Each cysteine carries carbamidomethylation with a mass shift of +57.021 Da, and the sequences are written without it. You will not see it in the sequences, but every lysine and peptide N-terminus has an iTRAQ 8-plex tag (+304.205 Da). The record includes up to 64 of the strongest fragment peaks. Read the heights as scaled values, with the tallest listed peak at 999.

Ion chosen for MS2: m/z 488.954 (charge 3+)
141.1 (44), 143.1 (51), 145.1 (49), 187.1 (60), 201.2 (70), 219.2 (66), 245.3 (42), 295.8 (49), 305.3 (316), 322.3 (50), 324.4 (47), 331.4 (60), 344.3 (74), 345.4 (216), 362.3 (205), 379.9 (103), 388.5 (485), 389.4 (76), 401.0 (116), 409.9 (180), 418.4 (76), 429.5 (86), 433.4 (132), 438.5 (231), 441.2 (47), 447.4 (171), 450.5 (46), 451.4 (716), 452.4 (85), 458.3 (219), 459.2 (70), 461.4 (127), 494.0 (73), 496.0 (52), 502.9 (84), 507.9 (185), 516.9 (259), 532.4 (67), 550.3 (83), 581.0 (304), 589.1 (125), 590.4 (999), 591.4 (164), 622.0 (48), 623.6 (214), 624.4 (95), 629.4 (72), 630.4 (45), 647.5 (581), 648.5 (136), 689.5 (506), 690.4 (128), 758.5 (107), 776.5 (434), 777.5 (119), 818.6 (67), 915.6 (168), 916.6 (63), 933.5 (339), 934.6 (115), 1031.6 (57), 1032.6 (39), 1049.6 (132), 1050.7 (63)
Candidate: GLDVED(-h2o)VK
Reliability: 0.90
Formula: C51[13C]14H109N15[15N]2O20
Explained intensity: 67%
Backbone bonds with an ion: 7 of 7
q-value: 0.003
Precursor neutral mass: 1463.840 Da
What each peak is: 590.4 is b3 | 451.4 is y1 | 647.5 is y3 | 689.5 is b4 | 388.5 is y4 2+ | 776.5 is y4 | 438.5 is y5 2+ | 458.3 is b6 2+ | 345.4 is b4 2+ | 362.3 is b1 | 507.9 is b7 2+ | 409.9 is b5 2+ | 447.4 is a2 | 915.6 is b6 | 591.4 is b3 isotope | 648.5 is y3 isotope | 433.4 is y1-H2O | 690.4 is b4 isotope | 777.5 is y4 isotope | 401.0 is b5-H2O 2+ | 758.5 is y4-H2O | 379.9 is y4-H2O 2+ | 429.5 is y5-H2O 2+ | 452.4 is y1 isotope | 550.3 is y2 | 629.4 is y3-H2O | 532.4 is y2-H2O | 818.6 is b5 | 916.6 is b6 isotope | 496.0 is y6 2+ | 324.4 is y3 2+

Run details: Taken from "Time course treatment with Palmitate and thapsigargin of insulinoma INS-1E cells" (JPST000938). Sample organism: Rattus rattus. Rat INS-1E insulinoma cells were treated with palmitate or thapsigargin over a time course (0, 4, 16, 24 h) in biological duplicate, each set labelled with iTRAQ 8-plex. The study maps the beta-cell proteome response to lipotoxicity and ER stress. Experimental condition: material: INS-1E insulinoma cells; strain: INS-1E. The digest was prepared with trypsin. Instrument: LTQ Orbitrap Velos, CID. Low-resolution MS/MS; allow 0.5 m/z on fragment masses.